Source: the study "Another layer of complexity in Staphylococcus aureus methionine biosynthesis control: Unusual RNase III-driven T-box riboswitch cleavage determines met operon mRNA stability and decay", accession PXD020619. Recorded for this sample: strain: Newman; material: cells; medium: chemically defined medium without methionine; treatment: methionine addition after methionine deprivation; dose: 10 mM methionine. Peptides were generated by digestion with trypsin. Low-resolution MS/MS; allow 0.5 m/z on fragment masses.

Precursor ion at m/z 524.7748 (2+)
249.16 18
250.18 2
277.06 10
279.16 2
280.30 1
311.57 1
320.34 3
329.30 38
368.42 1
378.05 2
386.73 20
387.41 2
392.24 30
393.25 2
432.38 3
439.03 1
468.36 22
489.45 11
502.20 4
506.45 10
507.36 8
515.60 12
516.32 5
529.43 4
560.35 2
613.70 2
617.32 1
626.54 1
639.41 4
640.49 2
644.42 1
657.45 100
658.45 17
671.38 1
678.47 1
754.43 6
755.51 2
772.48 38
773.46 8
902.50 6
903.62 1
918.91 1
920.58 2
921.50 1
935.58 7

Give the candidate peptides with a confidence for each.
IYDPQREK - 99%

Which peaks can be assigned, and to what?
| m/z | ion |
|---|---|
| 432.38 | y3 |
| 657.45 | y5 |
| 329.30 | y5^2 |
| 772.48 | y6 |
| 386.73 | y6^2 |
| 935.58 | y7 |
| 468.36 | y7^2 |
| 277.06 | b2 |
| 392.24 | b3 |
| 489.45 | b4 |
| 902.50 | b7 |
| 639.41 | y5-H2O |
| 320.34 | y5-H2O^2 |
| 754.43 | y6-H2O |
| 249.16 | a2 |
| 515.60 | prec-H2O^2 |
| 393.25 | b3 iso1 |
| 658.45 | y5 iso1 |
| 903.62 | b7 iso1 |

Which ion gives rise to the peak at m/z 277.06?
Peak m/z 277.06 -> b2: the first 2 residues (IY), charge 1+.